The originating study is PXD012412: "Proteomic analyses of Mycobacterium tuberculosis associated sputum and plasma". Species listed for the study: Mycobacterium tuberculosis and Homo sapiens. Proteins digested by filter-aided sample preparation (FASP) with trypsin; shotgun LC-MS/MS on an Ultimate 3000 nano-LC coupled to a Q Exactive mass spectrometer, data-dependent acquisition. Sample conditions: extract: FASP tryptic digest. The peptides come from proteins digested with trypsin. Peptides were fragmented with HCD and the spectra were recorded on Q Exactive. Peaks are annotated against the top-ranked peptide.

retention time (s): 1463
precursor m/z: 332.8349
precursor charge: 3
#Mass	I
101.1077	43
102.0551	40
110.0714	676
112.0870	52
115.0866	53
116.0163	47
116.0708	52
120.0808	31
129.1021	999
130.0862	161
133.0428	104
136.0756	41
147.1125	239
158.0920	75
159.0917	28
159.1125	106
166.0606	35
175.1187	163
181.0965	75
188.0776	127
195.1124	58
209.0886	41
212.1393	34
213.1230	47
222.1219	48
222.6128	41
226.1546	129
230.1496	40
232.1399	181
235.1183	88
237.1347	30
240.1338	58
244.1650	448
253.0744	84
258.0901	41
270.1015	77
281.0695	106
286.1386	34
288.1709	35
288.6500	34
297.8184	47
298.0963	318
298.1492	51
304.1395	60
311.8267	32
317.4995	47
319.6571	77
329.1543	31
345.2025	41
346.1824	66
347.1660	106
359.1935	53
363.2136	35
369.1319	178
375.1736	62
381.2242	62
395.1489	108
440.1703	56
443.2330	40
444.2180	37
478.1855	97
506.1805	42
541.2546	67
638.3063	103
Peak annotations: y(1) +K = 147.11 | y(2) +P = 244.17 | y(3) +H = 381.22 | y(4) +C[+57.0215] = 541.25 | y(5) +P = 638.31 | y(5) 2+ = 319.66 | b(2) +TK = 230.15 | b(3) +E = 359.19 | y(1)-H2O = 129.10 | y(1)-NH3 = 130.09 | y(2)-H2O = 226.15 | y(3)-H2O = 363.21 | y(6)-H2O 2+ = 375.17 | b(2)-H2O = 212.14 | b(2)-NH3 = 213.12 | internal-PC[+57.0215]H = 395.15 | immonium K = 101.11 | immonium E = 102.06 | immonium H = 110.07 | immonium C(cam) = 133.04
Putative IDs:
* TKEPC[+57.0215]HPK, 99%
Modified residues: carbamidomethylation on C5
Elemental formula: C42H69N13O13S
Theoretical neutral mass: 995.4859 Da
Cleavages seen: 6 of 7
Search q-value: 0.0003
Observed mass: 995.483 Da